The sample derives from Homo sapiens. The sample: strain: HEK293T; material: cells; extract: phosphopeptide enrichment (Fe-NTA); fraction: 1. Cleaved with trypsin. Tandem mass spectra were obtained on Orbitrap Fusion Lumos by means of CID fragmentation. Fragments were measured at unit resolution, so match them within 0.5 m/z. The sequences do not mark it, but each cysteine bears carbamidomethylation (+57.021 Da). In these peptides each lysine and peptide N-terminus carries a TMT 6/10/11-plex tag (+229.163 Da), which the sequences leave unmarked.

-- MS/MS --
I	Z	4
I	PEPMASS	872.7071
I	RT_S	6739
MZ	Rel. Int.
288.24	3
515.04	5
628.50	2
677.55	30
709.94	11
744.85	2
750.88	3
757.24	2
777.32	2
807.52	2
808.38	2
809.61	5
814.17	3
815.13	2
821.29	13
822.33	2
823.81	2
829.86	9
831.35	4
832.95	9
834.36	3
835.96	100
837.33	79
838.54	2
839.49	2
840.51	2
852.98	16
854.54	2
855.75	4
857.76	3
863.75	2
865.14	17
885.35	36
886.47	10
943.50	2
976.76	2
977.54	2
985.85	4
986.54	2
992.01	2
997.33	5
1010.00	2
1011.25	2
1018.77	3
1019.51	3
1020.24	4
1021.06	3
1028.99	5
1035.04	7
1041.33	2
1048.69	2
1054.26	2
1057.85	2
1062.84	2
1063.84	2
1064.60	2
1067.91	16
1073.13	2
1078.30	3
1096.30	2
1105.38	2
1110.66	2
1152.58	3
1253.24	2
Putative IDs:
* VLTLSERPLDFLDLERPPTT(ph)PQNEEIR	0.55
* VLTLSERPLDFLDLERPPT(ph)TPQNEEIR	0.45
The peaks do not settle the modification site.
Source protein: Mitochondrial fission factor (MFF, Q9GZY8) | Location: 119-145 | Protein's organism: Homo sapiens | Measured neutral mass: 3486.799 Da
Peak assignments, assuming the first: 288.24 -> y2 | 515.04 -> b7++ | 677.55 -> b10++ | 709.94 -> b16+++ | 807.52 -> b12++ | 835.96 -> b20-H3PO4+++ | 854.54 -> b6-H2O | 865.14 -> b13++ | 885.35 -> y7 | 886.47 -> y7 13C | 1067.91 -> y17++ or b25+++ | 1253.24 -> b20-H3PO4++